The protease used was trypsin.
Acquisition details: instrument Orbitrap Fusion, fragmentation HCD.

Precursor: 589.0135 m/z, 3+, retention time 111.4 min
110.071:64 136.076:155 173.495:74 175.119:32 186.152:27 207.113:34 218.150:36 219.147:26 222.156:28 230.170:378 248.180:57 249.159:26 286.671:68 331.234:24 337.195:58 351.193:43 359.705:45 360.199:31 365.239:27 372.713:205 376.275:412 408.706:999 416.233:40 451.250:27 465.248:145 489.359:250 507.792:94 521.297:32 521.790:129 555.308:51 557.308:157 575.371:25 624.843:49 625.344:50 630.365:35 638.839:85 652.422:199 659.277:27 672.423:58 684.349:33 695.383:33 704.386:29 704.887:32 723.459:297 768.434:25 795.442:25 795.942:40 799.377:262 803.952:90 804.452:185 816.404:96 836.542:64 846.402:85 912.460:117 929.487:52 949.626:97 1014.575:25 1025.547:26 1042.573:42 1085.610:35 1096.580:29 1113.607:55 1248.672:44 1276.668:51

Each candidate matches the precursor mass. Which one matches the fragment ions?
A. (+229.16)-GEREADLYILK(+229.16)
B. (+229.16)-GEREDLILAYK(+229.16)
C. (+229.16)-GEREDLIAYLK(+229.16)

(+229.16)-GEREDLIAYLK(+229.16), listed as C. A count of matched b and y ions gives 8 for A, 14 for B and 20 for C.

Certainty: confident
Ion assignments:
  136.08 Imm-Y
  230.17 whole tag
  286.67 b3^2+
  351.19 b4^2+
  376.28 y1
  408.71 b5^2+
  416.23 b2
  465.25 b6^2+
  489.36 y2
  521.79 b7^2+
  555.31 b3-NH3
  557.31 b8^2+
  638.84 b9^2+
  652.42 y3
  684.35 b4-NH3
  695.38 b10^2+
  723.46 y4
  799.38 b5-NH3
  816.40 b5
  836.54 y5
  912.46 b6-NH3
  929.49 b6
  949.63 y6
  1014.58 a7
  1025.55 b7-NH3
  1042.57 b7
  1085.61 a8
  1096.58 b8-NH3
  1113.61 b8
  1248.67 a9
  1276.67 b9